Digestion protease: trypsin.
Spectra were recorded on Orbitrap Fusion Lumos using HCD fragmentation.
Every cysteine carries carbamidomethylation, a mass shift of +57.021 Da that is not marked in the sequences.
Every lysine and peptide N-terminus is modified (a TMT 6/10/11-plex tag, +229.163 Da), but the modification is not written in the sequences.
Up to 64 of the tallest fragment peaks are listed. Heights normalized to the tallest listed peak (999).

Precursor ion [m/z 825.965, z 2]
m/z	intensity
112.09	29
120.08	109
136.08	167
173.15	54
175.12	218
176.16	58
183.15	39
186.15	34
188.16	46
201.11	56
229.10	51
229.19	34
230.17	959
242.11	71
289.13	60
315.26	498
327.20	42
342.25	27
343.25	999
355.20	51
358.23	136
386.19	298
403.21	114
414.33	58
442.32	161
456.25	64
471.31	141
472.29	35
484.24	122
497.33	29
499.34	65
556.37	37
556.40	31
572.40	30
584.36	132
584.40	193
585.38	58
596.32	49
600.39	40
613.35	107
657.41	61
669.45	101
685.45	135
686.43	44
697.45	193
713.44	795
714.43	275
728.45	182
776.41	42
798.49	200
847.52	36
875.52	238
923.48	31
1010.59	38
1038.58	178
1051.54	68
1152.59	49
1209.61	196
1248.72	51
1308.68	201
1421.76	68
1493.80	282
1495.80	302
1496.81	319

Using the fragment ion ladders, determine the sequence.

The neutral mass calculated from the precursor m/z 825.965 and charge 2+ is 1649.915 Da.

Take water plus a proton (19.018) as the start and read the y series from the C-terminus:
y1 175.12: +156.10 = R
y3 403.21: +228.09 = a mass that would fit M + P, or N + N
y5 613.35: +210.14 = a mass that would fit L/I + P
y6 776.41: +163.06 = Y
y7 923.48: +147.07 = F
y 1051.54: +128.06 = a mass that would fit Q, or A + G
y 1152.59: +101.05 = T
y 1209.61: +57.02 = G
y 1308.68: +99.07 = V
How far from the last y ion to MH+? 342.24 = L/I with the terminal +229.16

b ladder (N-terminus first), start = proton (1.007):
b1 343.25: +342.24 = L/I with the terminal +229.16
b2 442.32: +99.07 = V
b3 499.34: +57.02 = G
b4 600.39: +101.05 = T
b5 657.41: +57.02 = G
b6 728.45: +71.04 = A
b7 875.52: +147.07 = F
b8 1038.58: +163.06 = Y
b10 1248.72: +210.14 = a mass that would fit L/I + P
Remainder from the last b ion to MH+ minus water: 384.19 = a stretch of undetermined residues

Reading, N- to C-terminus: LVGTGAFY(210.14 Da)(228.09 Da)R (unresolved stretches are given as masses). Mass does not tell L from I, so L stands for either.

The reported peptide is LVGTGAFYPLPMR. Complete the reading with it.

210.14: PL, 210.137 by calculation
228.09: PM, 228.093 by calculation
Calculated mass 1649.917 Da; observed 1649.915 Da.

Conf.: 0.99
Fragment ions: R-NH3 immonium at 112.09; F immonium at 120.08; Y immonium at 136.08; y1 at 175.12; PM-CO internal at 201.11; PM internal at 229.10; tag ion at 230.17; y2-NH3 at 289.13; a1 at 315.26; b1 at 343.25; y3-NH3 at 386.19; y3 at 403.21; a2 at 414.33; b2 at 442.32; b3 at 499.34; a4 at 572.40; y5-NH3 at 596.32; b4 at 600.39; y5 at 613.35; b5 at 657.41; b6 at 728.45; y6 at 776.41; a7 at 847.52; b7 at 875.52; y7 at 923.48; a8 at 1010.59; b8 at 1038.58; y9 at 1051.54; y10 at 1152.59; y11 at 1209.61; b10 at 1248.72; y12 at 1308.68